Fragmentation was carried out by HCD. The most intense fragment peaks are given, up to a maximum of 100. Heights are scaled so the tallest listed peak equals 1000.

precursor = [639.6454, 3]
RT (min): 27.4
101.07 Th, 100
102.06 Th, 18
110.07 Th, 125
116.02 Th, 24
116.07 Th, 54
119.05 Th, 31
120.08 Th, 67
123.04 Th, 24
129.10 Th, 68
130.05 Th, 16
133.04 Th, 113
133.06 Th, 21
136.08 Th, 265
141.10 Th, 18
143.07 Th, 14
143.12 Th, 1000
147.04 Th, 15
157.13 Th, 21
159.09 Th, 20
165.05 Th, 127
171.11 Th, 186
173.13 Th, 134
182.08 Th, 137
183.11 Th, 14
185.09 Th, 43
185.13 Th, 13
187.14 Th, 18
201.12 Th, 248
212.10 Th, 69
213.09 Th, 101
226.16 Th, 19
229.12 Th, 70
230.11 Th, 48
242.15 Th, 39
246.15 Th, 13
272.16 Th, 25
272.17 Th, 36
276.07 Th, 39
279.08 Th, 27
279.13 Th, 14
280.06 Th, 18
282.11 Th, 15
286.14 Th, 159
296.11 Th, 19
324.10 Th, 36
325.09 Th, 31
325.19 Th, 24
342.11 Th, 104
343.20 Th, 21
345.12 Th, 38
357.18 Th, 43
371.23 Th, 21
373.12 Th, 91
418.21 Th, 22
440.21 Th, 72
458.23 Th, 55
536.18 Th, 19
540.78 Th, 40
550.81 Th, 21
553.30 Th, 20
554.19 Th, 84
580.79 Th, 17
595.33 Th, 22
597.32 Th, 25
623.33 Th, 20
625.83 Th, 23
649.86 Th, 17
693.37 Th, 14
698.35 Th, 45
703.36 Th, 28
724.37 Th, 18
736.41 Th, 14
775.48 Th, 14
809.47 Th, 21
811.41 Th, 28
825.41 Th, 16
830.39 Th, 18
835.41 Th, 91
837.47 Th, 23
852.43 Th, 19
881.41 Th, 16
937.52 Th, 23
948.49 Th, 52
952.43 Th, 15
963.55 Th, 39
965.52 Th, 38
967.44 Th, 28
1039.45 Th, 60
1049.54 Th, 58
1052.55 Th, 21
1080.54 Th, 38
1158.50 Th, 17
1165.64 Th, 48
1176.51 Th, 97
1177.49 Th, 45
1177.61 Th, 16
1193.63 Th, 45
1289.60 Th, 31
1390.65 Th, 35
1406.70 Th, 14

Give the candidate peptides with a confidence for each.
GIDLQTIHSRELPDC[+57.0215]Y (0.99)

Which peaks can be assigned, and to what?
[(101.07, "Imm-Q"), (102.06, "Imm-E"), (110.07, "Imm-H"), (133.04, "Imm-C(cam)"), (136.08, "Imm-Y"), (143.12, "a(2)"), (171.11, "b(2)"), (182.08, "y(1)"), (185.09, "int(PD-CO)"), (201.12, "int(ID-CO)"), (212.10, "int(QT-H2O)"), (213.09, "int(PD)"), (229.12, "int(ID)"), (230.11, "int(QT)"), (242.15, "int(LQ)"), (276.07, "int(DC[+57.0215])"), (286.14, "b(3)"), (324.10, "y(2)-H2O"), (325.19, "int(LQT-H2O)"), (342.11, "y(2)"), (343.20, "int(LQT)"), (357.18, "int(DLQ)"), (373.12, "int(PDC[+57.0215])"), (458.23, "int(DLQT)"), (536.18, "y(4)-H2O"), (554.19, "y(4)"), (625.83, "b(11)(2+)"), (952.43, "y(7)"), (1039.45, "y(8)"), (1158.50, "y(9)-H2O"), (1176.51, "y(9)"), (1289.60, "y(10)"), (1390.65, "y(11)")]